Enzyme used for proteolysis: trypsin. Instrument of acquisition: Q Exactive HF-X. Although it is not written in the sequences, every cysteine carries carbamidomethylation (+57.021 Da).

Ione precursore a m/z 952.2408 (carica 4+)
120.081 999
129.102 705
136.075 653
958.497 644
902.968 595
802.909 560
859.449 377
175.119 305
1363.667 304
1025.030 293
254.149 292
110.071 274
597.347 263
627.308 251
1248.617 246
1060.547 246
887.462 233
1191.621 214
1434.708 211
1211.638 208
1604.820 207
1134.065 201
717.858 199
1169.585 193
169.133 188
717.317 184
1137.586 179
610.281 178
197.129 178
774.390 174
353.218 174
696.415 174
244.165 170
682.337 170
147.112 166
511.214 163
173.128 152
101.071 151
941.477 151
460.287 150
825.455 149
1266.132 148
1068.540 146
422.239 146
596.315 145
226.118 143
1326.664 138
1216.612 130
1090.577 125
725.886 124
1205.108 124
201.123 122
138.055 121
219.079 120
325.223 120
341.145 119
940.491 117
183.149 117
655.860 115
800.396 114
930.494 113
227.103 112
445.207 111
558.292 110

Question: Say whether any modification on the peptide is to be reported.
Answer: Yes, the peptide carries oxidation on M18.

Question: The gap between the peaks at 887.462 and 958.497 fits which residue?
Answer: The match is alanine (A): gap 71.035, residue mass 71.037.

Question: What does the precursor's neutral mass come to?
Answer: Subtract 1.00728 from the m/z and multiply the result by 4: 3804.934 Da.

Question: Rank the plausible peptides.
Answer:
  VGAADNVFLAPVGVSAAM(ox)AMLSLGLAGDTHQEVHTALR, 90%
  VGAADNVFLAPVGVSAAMAM(ox)LSLGLAGDTHQEVHTALR, 5%

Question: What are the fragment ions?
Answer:
- 120.08: Imm-F
- 129.10: a2
- 958.50: b10
- 902.97: y17++
- 802.91: y15++
- 859.45: y16++
- 175.12: y1
- 1363.67: y12
- 1025.03: y19++
- 254.15: int PVG
- 110.07: Imm-H
- 597.35: y5
- 627.31: b7
- 1248.62: y24++
- 1060.55: y20++
- 887.46: b9
- 1191.62: y10
- 1434.71: y13
- 1211.64: b13
- 1604.82: y15
- 1134.07: y21++
- 717.86: y13++
- 1169.59: y22++
- 169.13: int PV-CO
- 1137.59: b12-NH3
- 610.28: b7-NH3
- 197.13: int PV
- 353.22: int PVGV
- 696.42: y6
- 682.34: y12++
- 511.21: b6-NH3
- 173.13: int LS-CO
- 101.07: Imm-Q
- 941.48: b10-NH3
- 460.29: y4
- 825.46: y7
- 596.32: y10++
- 1326.66: y26++
- 1216.61: y24-CH4SO++
- 1090.58: y9
- 1205.11: y23++
- 201.12: int LS
- 219.08: int AM(ox)
- 940.49: b10-H2O

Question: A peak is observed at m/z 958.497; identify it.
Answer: Assignment for m/z 958.497: b10, i.e. the first 10 residues (VGAADNVFLA), charge 1+.